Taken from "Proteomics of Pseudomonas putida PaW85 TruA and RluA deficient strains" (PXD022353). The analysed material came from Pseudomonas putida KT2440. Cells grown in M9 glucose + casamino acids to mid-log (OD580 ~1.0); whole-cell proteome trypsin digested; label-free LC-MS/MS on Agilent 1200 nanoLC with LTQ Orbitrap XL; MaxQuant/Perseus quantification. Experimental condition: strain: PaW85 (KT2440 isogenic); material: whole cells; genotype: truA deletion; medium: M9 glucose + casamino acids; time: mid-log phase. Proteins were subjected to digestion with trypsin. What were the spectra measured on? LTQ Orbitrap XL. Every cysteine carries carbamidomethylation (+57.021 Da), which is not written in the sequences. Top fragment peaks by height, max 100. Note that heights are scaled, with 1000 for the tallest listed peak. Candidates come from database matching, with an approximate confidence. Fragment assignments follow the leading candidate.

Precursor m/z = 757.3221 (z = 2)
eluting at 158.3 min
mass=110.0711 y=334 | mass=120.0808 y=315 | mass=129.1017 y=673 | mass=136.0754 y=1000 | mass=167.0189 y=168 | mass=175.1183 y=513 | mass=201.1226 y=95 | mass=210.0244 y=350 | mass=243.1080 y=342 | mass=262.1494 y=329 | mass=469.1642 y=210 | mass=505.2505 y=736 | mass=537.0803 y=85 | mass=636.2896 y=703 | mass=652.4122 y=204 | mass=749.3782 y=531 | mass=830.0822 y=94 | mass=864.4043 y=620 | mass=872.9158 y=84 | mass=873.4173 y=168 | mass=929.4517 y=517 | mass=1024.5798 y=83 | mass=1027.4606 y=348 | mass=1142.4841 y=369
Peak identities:
imm(Y) 136.0754
y1 175.1183
int. GGQ 243.1080
y2 262.1494
b5-H2O 469.1642
y4 505.2505
y5 636.2896
y6 749.3782
y7 864.4043
y8 1027.4606
y9 1142.4841
Peptide: EGGQDYDIMGWSR (0.99)
PTMs: none; Molecular formula: C64H92N18O23S; Calculated mass: 1512.6303 Da; Precursor mass error: -0.5 ppm; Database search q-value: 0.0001; Taxon: Pseudomonas putida; Observed mass: 1512.630 Da; Order not shown by the fragments: E1-Q4, G10-W11